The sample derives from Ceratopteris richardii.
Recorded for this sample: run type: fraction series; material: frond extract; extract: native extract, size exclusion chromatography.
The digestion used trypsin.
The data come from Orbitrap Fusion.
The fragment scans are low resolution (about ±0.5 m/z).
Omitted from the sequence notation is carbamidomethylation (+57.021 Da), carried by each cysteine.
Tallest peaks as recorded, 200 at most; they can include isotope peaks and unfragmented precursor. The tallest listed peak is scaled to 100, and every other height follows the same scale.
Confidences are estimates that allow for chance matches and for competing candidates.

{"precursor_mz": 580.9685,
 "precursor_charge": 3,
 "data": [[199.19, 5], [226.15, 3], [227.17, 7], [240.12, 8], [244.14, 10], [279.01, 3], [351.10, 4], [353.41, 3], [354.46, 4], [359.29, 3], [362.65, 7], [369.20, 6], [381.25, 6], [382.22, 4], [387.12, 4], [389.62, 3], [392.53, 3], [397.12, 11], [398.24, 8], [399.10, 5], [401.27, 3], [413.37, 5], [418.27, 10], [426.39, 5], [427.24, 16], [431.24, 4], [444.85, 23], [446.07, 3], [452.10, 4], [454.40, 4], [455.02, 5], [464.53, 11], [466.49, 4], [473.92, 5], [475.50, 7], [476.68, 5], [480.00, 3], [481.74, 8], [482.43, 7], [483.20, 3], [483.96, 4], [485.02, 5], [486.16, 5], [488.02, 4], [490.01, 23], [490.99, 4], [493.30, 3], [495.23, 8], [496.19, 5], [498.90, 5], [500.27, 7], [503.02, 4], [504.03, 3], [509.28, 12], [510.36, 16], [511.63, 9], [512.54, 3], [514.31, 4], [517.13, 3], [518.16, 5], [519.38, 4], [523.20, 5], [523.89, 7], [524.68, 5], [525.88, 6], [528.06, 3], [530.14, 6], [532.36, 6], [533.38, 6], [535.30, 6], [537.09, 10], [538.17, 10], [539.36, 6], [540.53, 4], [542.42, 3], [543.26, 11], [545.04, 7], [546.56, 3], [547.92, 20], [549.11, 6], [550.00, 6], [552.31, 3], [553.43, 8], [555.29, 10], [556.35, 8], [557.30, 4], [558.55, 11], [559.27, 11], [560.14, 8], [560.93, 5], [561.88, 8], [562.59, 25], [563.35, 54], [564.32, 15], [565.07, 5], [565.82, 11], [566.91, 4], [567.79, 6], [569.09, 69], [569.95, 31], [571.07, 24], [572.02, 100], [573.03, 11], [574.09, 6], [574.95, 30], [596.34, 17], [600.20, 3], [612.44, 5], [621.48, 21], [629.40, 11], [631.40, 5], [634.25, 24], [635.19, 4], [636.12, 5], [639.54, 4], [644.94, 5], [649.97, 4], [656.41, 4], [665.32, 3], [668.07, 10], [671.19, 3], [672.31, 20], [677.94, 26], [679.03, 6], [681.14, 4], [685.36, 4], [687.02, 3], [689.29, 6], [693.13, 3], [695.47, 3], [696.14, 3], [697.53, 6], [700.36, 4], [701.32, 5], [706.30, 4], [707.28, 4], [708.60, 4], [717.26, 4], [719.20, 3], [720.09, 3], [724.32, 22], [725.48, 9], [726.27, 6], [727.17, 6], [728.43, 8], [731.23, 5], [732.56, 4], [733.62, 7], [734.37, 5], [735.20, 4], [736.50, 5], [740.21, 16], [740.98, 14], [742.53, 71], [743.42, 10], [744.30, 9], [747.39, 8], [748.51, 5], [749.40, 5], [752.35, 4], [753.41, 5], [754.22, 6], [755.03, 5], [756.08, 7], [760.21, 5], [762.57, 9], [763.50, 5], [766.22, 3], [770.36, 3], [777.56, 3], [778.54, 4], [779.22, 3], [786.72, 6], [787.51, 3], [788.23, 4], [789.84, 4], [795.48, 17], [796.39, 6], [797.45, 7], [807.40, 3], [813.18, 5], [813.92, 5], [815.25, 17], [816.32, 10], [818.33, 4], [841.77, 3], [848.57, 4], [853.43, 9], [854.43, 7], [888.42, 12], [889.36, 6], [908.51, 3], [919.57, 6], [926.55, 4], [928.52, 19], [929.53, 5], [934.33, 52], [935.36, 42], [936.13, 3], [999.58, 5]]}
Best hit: EKELFDALAQSQHPK
Assignment confidence: secure
Chemical formula: C77H121N21O25; Bonds covered: 13 of 14; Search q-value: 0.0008; Protein: Carbonic anhydrase (KP509_08G069000, A0A8T2UE90); Location: 45-59; Order not fixed by the main ion series: P14-K15
Assigned peaks: 244.14 is y2, 381.25 is y3, 509.28 is y4, 538.17 is y14^3+, 547.92 is y10^2+, 596.34 is y5, 621.48 is y11^2+, 629.40 is b5-H2O, 677.94 is y12^2+, 724.32 is y6, 725.48 is y6 iso1, 742.53 is y13^2+, 762.57 is b6, 763.50 is b6 iso1, 795.48 is y7, 796.39 is y7 iso1, 908.51 is y8